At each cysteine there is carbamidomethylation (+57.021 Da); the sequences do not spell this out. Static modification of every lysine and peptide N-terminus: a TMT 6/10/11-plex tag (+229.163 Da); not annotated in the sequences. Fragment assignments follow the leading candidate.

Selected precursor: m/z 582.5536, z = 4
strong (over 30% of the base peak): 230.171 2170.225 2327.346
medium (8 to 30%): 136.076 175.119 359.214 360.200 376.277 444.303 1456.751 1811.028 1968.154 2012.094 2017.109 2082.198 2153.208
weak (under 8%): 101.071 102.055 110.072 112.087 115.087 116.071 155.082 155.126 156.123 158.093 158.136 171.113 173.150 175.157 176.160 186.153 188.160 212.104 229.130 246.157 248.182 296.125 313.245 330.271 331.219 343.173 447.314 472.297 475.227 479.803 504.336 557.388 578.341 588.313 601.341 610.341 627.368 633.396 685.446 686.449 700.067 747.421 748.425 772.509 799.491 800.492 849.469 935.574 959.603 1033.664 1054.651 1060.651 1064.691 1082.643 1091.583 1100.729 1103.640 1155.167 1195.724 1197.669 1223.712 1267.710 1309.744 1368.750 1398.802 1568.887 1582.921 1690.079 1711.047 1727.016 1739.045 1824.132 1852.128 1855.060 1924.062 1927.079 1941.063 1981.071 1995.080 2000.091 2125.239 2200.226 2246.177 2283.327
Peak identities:
376.277 y1
447.314 y2
772.509 b3
935.574 b4
1082.643 b5
1197.669 b6
1456.751 b9
1054.651 a5
101.071 imm. Q
136.076 imm. Y
230.171 cleaved tag
Rank 1: GQKYFDSGDYNM[Oxidation]AK (prob. 90%)
Modifications: oxidation on M12; Formula: C95[13C]12H162N21[15N]3O31S; Calculated monoisotopic mass: 2326.1872 Da; Precursor error: -0.8 ppm; Bonds covered: 7 of 13; Precursor neutral mass: 2326.185 Da

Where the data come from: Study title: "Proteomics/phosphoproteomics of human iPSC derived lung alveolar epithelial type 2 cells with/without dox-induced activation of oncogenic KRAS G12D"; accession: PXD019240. Sample: Homo sapiens. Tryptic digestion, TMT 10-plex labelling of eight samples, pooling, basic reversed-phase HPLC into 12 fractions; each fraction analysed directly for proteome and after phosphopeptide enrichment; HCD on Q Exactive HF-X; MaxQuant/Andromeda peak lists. Recorded for this sample: strain: iPSC line with NKX2-1 GFP and SFTPC tdTomato reporters; material: iPSC-derived alveolar epithelial type 2 cells; genotype: doxycycline-inducible KRAS G12D in AAVS1; extract: whole proteome; tmt mix: doxycycline vs vehicle. Protease used: trypsin. Instrument of acquisition: Q Exactive HF-X. The software merged each recognised isotope cluster into one peak at charge 1.